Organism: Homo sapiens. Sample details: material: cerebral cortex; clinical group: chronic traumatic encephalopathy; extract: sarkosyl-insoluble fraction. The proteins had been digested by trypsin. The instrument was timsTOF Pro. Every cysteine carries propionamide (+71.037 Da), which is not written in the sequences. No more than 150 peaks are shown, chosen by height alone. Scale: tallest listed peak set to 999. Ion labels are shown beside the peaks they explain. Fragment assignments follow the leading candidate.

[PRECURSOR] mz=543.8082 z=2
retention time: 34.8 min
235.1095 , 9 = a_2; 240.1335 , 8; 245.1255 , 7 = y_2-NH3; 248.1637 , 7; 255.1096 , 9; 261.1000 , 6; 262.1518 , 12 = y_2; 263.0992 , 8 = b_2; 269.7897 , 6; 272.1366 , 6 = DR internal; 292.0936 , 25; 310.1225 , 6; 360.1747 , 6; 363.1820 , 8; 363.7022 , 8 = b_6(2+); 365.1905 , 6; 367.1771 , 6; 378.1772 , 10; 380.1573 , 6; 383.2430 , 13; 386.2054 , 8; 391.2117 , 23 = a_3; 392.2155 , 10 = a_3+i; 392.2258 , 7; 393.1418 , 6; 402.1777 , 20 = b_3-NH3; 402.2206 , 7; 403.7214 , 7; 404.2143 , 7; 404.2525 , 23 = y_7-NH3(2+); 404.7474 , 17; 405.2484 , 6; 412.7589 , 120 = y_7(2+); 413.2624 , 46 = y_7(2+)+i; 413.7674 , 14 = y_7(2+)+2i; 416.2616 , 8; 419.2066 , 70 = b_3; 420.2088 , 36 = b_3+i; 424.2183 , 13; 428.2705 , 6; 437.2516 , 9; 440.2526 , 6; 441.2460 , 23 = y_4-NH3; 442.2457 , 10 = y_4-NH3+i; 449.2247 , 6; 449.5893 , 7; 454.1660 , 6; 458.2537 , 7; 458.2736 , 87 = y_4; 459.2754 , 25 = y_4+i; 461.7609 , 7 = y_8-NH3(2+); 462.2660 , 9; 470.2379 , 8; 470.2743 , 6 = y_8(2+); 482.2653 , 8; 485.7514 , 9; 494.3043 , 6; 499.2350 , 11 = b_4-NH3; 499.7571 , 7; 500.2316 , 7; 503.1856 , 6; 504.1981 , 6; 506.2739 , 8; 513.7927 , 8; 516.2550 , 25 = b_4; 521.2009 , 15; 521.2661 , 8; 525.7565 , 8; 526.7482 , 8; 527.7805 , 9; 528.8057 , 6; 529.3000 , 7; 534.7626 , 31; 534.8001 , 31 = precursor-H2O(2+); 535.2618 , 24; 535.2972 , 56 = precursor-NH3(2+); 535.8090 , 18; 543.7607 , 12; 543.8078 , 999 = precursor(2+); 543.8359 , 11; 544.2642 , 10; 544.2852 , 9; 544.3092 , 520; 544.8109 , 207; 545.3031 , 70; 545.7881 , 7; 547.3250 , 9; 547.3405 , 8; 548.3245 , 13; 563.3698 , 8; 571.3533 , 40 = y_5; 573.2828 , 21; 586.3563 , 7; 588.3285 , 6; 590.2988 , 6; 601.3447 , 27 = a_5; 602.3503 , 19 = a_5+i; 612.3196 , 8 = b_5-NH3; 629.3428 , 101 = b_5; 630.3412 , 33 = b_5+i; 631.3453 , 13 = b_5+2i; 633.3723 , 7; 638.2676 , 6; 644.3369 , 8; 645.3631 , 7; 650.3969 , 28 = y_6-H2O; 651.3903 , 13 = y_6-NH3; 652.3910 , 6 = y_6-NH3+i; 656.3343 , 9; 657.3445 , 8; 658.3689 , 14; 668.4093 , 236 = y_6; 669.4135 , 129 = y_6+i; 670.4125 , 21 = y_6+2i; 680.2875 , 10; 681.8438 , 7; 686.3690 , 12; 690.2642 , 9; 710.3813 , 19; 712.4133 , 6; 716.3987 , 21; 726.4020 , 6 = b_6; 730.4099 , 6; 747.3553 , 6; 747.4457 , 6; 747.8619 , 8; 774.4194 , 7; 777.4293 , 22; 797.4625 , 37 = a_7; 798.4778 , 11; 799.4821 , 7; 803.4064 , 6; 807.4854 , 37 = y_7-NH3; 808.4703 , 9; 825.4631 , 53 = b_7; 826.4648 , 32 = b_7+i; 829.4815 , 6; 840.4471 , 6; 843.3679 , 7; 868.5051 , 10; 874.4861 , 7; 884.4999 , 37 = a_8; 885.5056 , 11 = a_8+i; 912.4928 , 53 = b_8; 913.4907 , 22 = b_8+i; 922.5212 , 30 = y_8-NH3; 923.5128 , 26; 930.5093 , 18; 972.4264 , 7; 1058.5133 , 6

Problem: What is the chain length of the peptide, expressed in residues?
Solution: Number of residues: 9.

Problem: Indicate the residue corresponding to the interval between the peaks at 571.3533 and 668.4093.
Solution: A residue mass of 97.0528, that of proline (P), matches the observed gap of 97.0560.

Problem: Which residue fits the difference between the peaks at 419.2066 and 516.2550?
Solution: Spacing 97.0484 -> proline (P), residue mass 97.0528.

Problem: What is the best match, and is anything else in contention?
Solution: FDRPLPVSR [99%]